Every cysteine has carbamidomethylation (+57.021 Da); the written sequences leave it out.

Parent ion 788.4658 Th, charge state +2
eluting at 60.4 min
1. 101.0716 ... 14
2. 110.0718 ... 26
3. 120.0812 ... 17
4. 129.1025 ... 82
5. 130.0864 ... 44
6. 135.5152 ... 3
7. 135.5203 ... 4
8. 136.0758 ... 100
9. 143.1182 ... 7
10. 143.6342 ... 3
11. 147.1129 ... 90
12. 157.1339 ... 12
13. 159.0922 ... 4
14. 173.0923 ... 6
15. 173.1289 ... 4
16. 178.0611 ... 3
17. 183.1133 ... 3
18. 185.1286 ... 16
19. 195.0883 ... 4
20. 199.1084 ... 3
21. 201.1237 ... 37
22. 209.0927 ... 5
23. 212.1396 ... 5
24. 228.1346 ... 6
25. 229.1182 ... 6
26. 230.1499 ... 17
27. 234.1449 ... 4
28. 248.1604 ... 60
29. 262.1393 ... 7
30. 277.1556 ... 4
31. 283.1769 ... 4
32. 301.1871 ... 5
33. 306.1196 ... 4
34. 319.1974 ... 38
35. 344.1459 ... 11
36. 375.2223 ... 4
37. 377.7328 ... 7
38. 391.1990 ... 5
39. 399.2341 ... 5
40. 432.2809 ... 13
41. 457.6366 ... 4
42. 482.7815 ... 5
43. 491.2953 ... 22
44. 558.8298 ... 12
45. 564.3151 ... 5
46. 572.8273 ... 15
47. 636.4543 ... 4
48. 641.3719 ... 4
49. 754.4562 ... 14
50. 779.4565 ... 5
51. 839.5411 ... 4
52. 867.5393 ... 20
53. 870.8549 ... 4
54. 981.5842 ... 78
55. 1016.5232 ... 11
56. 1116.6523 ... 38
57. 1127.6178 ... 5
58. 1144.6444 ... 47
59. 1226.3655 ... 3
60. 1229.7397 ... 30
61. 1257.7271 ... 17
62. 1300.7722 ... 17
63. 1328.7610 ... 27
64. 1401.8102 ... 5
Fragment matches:
147.1129,y1 +K
248.1604,y2 +T
319.1974,y3 +A
432.2809,y4 +I
185.1286,b2 +LA
641.3719,b6
754.4562,b7 +I
377.7328,b7^2
867.5393,b8 +L
981.5842,b9 +N
491.2953,b9^2
1144.6444,b10 +Y
572.8273,b10^2
1257.7271,b11 +I
1328.7610,b12 +A
129.1025,y1-H2O
130.0864,y1-NH3
230.1499,y2-H2O
301.1871,y3-H2O
482.7815,b9-NH3^2
1127.6178,b10-NH3
564.3151,b10-NH3^2
157.1339,a2
839.5411,a8
1116.6523,a10
1229.7397,a11
1300.7722,a12
779.4565,precursor-H2O^2
173.0923,internal AT
228.1346,internal LN
277.1556,internal YI
391.1990,internal LNY
101.0716,immonium Q
136.0758,immonium Y
Peptide: LAQTRAILNYIATK (prob. 99%)
PTMs: none; Molecular formula: C71H122N20O20; Monoisotopic mass: 1574.9144 Da; Intensity explained: 80%; Cleavages seen: 9 of 13; Order taken from the database: L1-A2, Q3-A6

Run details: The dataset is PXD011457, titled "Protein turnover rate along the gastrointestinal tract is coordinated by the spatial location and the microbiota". Origin (species): Mus musculus. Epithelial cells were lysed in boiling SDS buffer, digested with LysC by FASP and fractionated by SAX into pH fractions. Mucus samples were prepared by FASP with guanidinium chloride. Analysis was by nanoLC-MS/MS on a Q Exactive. Dissociation method: HCD.